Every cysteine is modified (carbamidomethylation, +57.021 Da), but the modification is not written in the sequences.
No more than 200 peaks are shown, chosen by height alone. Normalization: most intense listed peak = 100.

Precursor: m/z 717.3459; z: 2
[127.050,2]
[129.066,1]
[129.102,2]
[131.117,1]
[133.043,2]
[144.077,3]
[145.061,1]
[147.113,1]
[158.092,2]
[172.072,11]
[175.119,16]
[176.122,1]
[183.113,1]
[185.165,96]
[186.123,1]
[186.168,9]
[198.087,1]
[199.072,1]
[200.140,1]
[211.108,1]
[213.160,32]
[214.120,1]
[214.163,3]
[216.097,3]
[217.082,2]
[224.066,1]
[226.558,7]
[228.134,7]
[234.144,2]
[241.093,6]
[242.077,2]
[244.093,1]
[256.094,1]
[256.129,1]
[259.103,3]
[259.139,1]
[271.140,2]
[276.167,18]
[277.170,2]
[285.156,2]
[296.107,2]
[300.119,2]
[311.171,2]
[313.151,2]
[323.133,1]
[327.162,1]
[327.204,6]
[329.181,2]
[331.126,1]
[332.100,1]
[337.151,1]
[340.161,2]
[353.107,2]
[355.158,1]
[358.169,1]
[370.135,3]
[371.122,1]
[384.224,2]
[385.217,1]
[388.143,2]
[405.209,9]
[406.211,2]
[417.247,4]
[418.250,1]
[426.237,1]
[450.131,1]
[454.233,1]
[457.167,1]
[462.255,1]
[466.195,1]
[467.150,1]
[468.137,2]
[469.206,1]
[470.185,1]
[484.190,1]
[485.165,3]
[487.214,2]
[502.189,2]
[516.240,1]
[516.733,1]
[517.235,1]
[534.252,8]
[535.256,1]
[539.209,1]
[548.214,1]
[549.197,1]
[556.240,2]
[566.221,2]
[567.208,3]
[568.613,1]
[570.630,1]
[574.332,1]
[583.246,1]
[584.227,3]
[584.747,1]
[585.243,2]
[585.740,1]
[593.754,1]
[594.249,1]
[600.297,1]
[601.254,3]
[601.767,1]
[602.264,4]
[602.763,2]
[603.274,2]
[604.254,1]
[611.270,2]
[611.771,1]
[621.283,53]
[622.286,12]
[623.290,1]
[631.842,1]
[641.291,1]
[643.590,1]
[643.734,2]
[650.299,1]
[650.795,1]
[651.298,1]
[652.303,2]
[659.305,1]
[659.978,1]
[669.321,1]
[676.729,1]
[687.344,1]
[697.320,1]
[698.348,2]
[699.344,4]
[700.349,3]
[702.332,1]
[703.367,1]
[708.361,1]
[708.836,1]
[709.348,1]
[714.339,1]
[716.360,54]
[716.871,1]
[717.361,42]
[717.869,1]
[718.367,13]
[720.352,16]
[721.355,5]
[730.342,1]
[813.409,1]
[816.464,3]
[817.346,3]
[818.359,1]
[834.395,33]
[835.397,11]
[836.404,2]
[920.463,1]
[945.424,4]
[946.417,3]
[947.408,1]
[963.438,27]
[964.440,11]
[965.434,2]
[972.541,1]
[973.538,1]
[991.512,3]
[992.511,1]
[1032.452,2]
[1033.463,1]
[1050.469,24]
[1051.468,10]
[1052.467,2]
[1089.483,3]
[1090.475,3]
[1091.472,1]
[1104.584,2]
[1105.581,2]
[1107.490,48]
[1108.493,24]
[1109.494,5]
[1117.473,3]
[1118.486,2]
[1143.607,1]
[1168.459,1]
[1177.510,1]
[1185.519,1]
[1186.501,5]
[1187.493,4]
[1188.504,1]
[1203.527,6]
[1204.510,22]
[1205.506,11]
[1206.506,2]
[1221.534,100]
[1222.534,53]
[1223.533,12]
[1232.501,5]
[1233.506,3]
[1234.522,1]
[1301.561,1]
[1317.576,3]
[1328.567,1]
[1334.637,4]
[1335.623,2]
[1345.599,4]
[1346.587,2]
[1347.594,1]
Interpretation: VINGSENVSEETR (confidence 99%)
Elemental formula: C57H96N18O25
Theoretical neutral mass: 1432.6794 Da
Cleavages seen: 11 of 12
Assigned peaks: 1221.534 (y11) | 185.165 (a2) | 1222.534 (y11 isotope) | 621.283 (y5) | 1107.490 (y10) | 834.395 (y7) | 213.160 (b2) | 963.438 (y8) | 1108.493 (y10 isotope) | 1050.469 (y9) | 1204.510 (y11-NH3) | 276.167 (y2) | 720.352 (y6) | 175.119 (y1) | 622.286 (y5 isotope) | 1223.533 (y11 2nd isotope) | 964.440 (y8 isotope) | 1205.506 (y11-NH3 isotope) | 172.072 (internal-NG) | 835.397 (y7 isotope) | 1051.468 (y9 isotope) | 405.209 (y3) | 186.168 (a2 isotope) | 534.252 (y4) | 228.134 (internal-IN) | 1203.527 (y11-H2O) | 241.093 (internal-NGS-H2O) | 327.204 (b3) | 721.355 (y6 isotope) | 1109.494 (y10 2nd isotope) | 945.424 (y8-H2O) | 602.264 (y11-H2O++) | 259.103 (internal-NGS) | 144.077 (internal-NG-CO) | 1089.483 (y10-H2O) | 214.163 (b2 isotope) | 216.097 (internal-EN-CO) | 388.143 (internal-NGSE) | 1032.452 (y9-H2O) | 384.224 (b4) | 836.404 (y7 2nd isotope) | 602.763 (y11-H2O++ isotope) | 285.156 (internal-ING) | 127.050 (internal-GS-H2O) | 1206.506 (y11-NH3 2nd isotope) | 611.270 (y11++) | 406.211 (y3 isotope) | 158.092 (y1-NH3) | 1052.467 (y9 2nd isotope) | 277.170 (y2 isotope) | 217.082 (internal-SE) | 604.254 (y5-NH3) | 708.836 (p-NH3++) | 813.409 (b8) | 697.320 (b7-NH3) | 623.290 (y5 2nd isotope) | 1033.463 (y9-H2O isotope) | 259.139 (y2-NH3) | 659.305 (y12-NH3++) | 244.093 (internal-EN) | 516.240 (y4-H2O) | 214.120 (internal-NV) | 200.140 (internal-IN-CO) | 199.072 (internal-SE-H2O) | 176.122 (y1 isotope) | 516.733 (y9-H2O++) | 517.235 (y9-H2O++ isotope) | 145.061 (internal-GS) | 611.771 (y11++ isotope) | 714.339 (b7) | 600.297 (b6) | 535.256 (y4 isotope) | 331.126 (internal-SEN) | 454.233 (b5-NH3) | 186.123 (internal-NV-CO)

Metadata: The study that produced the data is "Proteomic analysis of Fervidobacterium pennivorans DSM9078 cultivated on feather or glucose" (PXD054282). The sample was sourced from Fervidobacterium pennivorans DSM 9078. The enzyme used for digestion was trypsin. The instrument in this experiment was Orbitrap Exploris 480.